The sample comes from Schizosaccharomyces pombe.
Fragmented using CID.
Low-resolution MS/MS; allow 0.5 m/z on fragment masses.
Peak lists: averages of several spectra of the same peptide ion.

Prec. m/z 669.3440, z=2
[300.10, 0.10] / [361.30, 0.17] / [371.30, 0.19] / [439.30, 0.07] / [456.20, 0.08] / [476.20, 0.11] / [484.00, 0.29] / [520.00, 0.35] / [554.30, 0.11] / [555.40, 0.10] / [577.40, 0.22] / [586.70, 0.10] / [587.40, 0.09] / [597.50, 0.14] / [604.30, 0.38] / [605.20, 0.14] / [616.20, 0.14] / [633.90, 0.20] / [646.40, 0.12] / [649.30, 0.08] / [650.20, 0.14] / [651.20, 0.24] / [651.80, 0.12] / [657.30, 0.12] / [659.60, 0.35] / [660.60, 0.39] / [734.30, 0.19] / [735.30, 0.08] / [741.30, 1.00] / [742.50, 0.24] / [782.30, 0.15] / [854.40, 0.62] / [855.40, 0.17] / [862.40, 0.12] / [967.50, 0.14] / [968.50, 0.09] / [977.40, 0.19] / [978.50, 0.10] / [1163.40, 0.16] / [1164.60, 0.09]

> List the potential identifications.
ALDALIHQDADR
ID confidence: very high

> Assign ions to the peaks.
300.10 (b3+); 361.30 (y3+); 371.30 (b4+ or y6++); 456.20 (a5+); 476.20 (y4+); 520.00 (y9++); 577.40 (y10++); 597.50 (b6+); 604.30 (y5+); 605.20 (y5+ isotope); 633.90 (y11++); 660.60 (p-H2O++); 734.30 (b7+); 735.30 (b7+ isotope); 741.30 (y6+); 854.40 (y7+); 855.40 (y7+ isotope); 862.40 (b8+); 967.50 (y8+); 968.50 (y8+ isotope); 977.40 (b9+); 978.50 (b9+ isotope); 1163.40 (b11+); 1164.60 (b11+ isotope)

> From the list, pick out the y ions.
y3, y4, y5, y6, y7, y8, y9, y10 and y11.

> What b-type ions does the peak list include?
b3, b6, b7, b8, b9 and b11.